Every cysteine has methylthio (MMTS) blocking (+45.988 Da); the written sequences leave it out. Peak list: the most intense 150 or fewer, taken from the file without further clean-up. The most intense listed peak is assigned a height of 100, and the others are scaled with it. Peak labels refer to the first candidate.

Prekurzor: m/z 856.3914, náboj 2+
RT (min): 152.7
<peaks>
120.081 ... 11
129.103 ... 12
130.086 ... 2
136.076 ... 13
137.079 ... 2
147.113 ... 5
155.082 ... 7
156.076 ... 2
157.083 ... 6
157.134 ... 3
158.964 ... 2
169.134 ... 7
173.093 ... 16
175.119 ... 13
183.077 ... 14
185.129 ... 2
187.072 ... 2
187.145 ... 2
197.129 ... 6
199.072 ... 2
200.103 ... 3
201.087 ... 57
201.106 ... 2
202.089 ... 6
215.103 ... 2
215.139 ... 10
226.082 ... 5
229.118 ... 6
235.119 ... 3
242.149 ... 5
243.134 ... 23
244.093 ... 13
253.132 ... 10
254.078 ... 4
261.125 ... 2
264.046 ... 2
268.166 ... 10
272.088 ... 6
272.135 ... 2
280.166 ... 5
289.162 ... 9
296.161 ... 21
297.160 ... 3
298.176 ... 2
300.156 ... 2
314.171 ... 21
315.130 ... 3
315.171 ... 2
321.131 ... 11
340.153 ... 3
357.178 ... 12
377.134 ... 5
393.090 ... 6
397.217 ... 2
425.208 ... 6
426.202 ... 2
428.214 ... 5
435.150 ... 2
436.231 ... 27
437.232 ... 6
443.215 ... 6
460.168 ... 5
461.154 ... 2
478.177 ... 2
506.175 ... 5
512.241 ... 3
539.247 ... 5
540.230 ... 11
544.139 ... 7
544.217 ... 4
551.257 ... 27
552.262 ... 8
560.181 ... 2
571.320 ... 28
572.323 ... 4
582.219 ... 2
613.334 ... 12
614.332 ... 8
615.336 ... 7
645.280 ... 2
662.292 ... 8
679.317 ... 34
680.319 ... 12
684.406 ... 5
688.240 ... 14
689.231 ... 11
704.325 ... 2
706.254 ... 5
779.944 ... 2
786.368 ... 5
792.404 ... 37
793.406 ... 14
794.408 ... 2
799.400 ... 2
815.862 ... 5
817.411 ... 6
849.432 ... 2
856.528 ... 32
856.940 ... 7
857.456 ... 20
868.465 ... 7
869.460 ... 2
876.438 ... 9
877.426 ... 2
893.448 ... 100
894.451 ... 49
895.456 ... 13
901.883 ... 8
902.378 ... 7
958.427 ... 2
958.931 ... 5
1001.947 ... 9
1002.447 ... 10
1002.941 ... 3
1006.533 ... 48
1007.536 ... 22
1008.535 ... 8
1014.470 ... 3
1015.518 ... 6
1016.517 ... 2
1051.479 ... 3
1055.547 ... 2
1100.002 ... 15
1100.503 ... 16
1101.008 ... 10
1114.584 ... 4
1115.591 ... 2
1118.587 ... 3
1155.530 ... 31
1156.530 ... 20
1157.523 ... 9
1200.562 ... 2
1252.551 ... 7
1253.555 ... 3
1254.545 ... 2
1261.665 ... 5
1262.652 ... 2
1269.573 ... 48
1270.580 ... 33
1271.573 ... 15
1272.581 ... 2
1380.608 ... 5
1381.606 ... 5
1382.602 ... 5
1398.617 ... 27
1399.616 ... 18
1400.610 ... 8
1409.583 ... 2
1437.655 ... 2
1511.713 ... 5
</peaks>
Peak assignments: 175.119 -> y1+, 289.162 -> y2+, 436.231 -> y3+, 551.257 -> y4+, 679.317 -> y5+, 792.404 -> y6+, 893.448 -> y7+, 1006.533 -> y8+, 1155.530 -> y9+, 1269.573 -> y10+, 1398.617 -> y11+, 1511.713 -> y12+, 201.087 -> b2+, 314.171 -> b3+, 443.215 -> b4+, 706.254 -> b6+, 272.135 -> y2-NH3+, 662.292 -> y5-NH3+, 1252.551 -> y10-NH3+, 1380.608 -> y11-H2O+, 183.077 -> b2-H2O+, 296.161 -> b3-H2O+, 425.208 -> b4-H2O+, 539.247 -> b5-H2O+, 540.230 -> b5-NH3+, 688.240 -> b6-H2O+, 689.231 -> b6-NH3+, 173.093 -> a2+, 157.134 -> int(AL-CO), 185.129 -> int(AL), 187.145 -> int(IT-CO), 197.129 -> int(IT-H2O), 215.139 -> int(IT), 226.082 -> int(EN-H2O), 242.149 -> int(LQ), 243.134 -> int(LE), 244.093 -> int(EN), 264.046 -> int(NC), 357.178 -> int(LEN), 377.134 -> int(NCI), 393.090 -> int(ENC), 428.214 -> int(ALEN), 478.177 -> int(NCIT), 506.175 -> int(LENC), 120.081 -> imm F, 202.089 -> b2+ isotope, 315.171 -> b3+ isotope, 437.232 -> y3+ isotope, 552.262 -> y4+ isotope, 680.319 -> y5+ isotope, 793.406 -> y6+ isotope, 794.408 -> y6+ 2nd isotope, 894.451 -> y7+ isotope, 895.456 -> y7+ 2nd isotope, 1007.536 -> y8+ isotope, 1008.535 -> y8+ 2nd isotope, 1156.530 -> y9+ isotope, 1253.555 -> y10-NH3+ isotope, 1270.580 -> y10+ isotope, 1271.573 -> y10+ 2nd isotope, 1272.581 -> y10+ 3rd isotope, 1381.606 -> y11-H2O+ isotope, 1382.602 -> y11-H2O+ 2nd isotope, 1399.616 -> y11+ isotope, 1400.610 -> y11+ 2nd isotope
Top candidate: EALENCITLQDFNR
P(correct): 0.99
Modified residues: only the fixed ones
Elemental formula: C71H114N20O25S2
Theoretical neutral mass: 1710.7705 Da
Precursor error: -1.3 ppm
Bonds covered: 12 of 13
Taxon: Homo sapiens
Precursor neutral mass: 1710.768 Da
Order not fixed by the main ion series: E1-A2

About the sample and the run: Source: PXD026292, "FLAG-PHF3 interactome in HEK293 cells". Derived from Homo sapiens. Conditions of this sample: strain: HEK293T; material: cells (anti-FLAG immunoprecipitate); treatment: empty vector control; time: 48 h after transfection; extract: glycine eluate, trypsin digest. Proteins were proteolysed with trypsin. The instrument was Q Exactive, and the fragmentation method was HCD.